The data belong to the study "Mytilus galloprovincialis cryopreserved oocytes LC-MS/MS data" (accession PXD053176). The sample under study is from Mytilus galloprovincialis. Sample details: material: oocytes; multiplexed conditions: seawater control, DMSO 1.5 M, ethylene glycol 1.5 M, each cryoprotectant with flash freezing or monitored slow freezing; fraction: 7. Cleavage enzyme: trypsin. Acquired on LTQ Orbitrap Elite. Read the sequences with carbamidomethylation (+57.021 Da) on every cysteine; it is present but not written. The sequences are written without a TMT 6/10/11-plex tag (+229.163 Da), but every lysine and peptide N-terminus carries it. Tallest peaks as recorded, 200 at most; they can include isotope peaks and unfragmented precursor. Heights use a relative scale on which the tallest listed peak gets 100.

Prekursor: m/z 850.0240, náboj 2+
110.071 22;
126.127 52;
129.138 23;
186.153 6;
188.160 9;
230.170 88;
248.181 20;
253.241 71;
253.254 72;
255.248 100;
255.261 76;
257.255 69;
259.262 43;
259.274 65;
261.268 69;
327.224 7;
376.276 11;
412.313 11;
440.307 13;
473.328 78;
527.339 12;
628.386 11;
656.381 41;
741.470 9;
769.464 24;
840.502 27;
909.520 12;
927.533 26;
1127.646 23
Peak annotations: y1 (376.276) | y2 (473.328) | b1 (327.224) | b2 (440.307) | b3 (527.339) | b4 (656.381) | b5 (769.464) | b6 (840.502) | b7 (927.533) | b9 (1127.646) | b7-H2O (909.520) | a2 (412.313) | a4 (628.386) | a5 (741.470) | cleaved tag (230.170) | reporter ion (126.127) | reporter ion (129.138)
Ranking:
- PLSEIASISVPK 0.99
PTMs: only the fixed ones
Elemental formula: C72[13C]8H137N15[15N]2O22
Bonds covered: 10 of 11
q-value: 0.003
Measured neutral mass: 1698.033 Da
Residues whose order the peaks leave open: I8-S9